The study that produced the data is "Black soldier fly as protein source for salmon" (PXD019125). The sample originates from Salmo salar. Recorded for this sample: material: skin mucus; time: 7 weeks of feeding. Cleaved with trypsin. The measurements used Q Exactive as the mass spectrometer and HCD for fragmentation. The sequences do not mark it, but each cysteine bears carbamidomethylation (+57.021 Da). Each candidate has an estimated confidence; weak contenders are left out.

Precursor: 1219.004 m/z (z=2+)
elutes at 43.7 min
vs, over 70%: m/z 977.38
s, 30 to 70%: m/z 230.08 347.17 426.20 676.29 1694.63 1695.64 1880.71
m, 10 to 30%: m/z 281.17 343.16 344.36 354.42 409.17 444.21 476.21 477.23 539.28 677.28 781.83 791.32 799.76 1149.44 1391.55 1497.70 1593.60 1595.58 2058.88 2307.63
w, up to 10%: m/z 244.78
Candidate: DNLTLWTSDNQGDGEDAEEGRD
P(correct): 99%
Modified residues: none; Elemental formula: C97H145N29O45; Calculated monoisotopic mass: 2435.9949 Da; Share of listed intensity explained: 76%; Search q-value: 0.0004; Taxon: Salmo salar; Residues whose order the peaks leave open: D1-N2, S8-Q11, G12-D13, G14-E15, A17-E18, G20-D22
Peak labels: b2 (230.08), b3 (343.16), y3 (347.17), b4-H2O (426.20), b4 (444.21), y4 (476.21), b5-H2O (539.28), y6 (676.29), y7 (791.32), y9 (977.38), y11 (1149.44), y15 (1593.60), y16 (1694.63), y16 iso1 (1695.64), y17 (1880.71)